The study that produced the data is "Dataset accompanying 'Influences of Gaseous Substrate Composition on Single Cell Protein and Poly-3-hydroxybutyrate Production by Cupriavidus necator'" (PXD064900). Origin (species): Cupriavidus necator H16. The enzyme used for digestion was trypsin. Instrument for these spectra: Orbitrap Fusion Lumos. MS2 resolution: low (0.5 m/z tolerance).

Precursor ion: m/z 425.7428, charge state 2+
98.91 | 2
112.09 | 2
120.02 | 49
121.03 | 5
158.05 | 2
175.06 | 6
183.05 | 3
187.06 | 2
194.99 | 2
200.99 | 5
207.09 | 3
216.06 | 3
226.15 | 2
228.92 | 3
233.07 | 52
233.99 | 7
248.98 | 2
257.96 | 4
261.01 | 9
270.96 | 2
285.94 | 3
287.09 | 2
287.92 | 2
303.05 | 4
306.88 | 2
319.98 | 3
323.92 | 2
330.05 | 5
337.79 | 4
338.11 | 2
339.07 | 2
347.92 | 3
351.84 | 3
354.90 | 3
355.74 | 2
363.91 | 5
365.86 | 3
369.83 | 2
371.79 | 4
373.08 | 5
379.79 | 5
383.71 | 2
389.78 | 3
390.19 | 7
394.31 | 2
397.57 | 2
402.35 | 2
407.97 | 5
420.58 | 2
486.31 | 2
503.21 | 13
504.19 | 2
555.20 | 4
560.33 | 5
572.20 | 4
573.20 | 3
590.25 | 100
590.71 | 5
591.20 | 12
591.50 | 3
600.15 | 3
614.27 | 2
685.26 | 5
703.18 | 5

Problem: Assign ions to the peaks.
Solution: 175.06 y1 +R, 303.05 y2 +Q, 390.19 y3 +S, 503.21 y4 +L, 590.25 y5 +S, 261.01 b2 +FI, 373.08 y3-17, 572.20 y5-18, 330.05 b3-18, 233.07 a2, 504.19 y4 iso1

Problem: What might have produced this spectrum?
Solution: {"FISLSQR": "99%"}